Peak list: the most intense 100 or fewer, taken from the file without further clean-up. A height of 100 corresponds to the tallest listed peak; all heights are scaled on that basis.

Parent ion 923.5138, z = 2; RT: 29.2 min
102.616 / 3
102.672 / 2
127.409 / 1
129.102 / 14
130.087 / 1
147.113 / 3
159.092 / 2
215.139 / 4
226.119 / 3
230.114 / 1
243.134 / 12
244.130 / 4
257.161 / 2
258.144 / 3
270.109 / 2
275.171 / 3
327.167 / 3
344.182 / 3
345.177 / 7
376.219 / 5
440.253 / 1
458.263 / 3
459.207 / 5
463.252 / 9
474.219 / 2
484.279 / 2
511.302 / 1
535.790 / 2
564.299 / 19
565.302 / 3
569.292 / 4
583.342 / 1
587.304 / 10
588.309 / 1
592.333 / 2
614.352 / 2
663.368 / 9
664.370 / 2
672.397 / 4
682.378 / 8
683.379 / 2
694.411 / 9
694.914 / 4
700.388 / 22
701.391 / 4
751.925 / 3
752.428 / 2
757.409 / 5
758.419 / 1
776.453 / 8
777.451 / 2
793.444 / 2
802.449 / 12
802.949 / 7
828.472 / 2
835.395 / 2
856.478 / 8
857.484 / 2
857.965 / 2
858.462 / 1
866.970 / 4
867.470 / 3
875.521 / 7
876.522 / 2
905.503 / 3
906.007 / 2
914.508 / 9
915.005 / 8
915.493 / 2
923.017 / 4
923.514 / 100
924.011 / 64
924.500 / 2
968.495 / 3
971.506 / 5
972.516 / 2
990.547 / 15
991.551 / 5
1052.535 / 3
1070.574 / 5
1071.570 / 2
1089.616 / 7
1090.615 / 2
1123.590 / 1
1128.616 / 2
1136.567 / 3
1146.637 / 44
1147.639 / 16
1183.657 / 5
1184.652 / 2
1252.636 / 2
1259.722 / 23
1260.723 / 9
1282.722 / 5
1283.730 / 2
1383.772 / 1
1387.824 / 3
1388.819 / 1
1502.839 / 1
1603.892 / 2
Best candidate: IETDKLGVDVLVTSTQK
Confidence in the match: high, 99%
Other possibilities: none close
Chemical formula: C80H140N20O29
Error: +1.9 ppm
Protein's organism: Akkermansia muciniphila
Precursor neutral mass: 1845.013 Da
Order taken from the database: none
Fragment assignments: 129.102 y1-H2O, 130.087 y1-NH3, 147.113 y1, 215.139 a2, 230.114 TQ internal, 243.134 b2, 244.130 DK internal, 257.161 y2-H2O, 258.144 y2-NH3, 275.171 y2, 327.167 TDK-H2O internal, 344.182 b3, 345.177 TDK internal, 376.219 y3, 458.263 TDKL internal, 459.207 b4, 463.252 y4, 474.219 ETDK internal, 535.790 b10 2+, 564.299 y5, 565.302 y5 M+1, 569.292 b5-H2O, 587.304 b5, 588.309 b5 M+1, 592.333 b11 2+, 663.368 y6, 664.370 y6 M+1, 672.397 a6, 682.378 b6-H2O, 683.379 b6-H2O M+1, 694.411 y13 2+, 694.914 y13 2+ M+1, 700.388 b6, 701.391 b6 M+1, 751.925 y14 2+, 752.428 y14 2+ M+1, 757.409 b7, 776.453 y7, 777.451 y7 M+1, 793.444 y15-H2O 2+, 802.449 y15 2+, 802.949 y15 2+ M+1, 856.478 b8, 857.484 b8 M+1, 857.965 y16-H2O 2+, 858.462 y16-H2O 2+ M+1, 866.970 y16 2+, 867.470 y16 2+ M+1, 875.521 y8, 876.522 y8 M+1, 914.508 p-H2O 2+, 915.005 p-H2O 2+ M+1, 923.514 p 2+, 924.011 p 2+ M+1, 971.506 b9, 972.516 b9 M+1, 990.547 y9, 991.551 y9 M+1, 1070.574 b10, 1071.570 b10 M+1, 1089.616 y10, 1090.615 y10 M+1, 1128.616 y11-H2O, 1146.637 y11, 1147.639 y11 M+1, 1183.657 b11, 1184.652 b11 M+1, 1259.722 y12, 1260.723 y12 M+1, 1282.722 b12, 1283.730 b12 M+1, 1383.772 b13, 1387.824 y13, 1388.819 y13 M+1, 1502.839 y14, 1603.892 y15

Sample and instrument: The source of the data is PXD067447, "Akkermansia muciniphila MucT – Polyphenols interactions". Derived from Akkermansia muciniphila ATCC BAA-835. Conditions of this sample: strain: MucT (ATCC BAA-835); material: cells; medium: basal medium; treatment: vehicle control; time: 12 h. The protease used was trypsin. The fragmentation method was HCD, and the measurements were made on Orbitrap Exploris 480.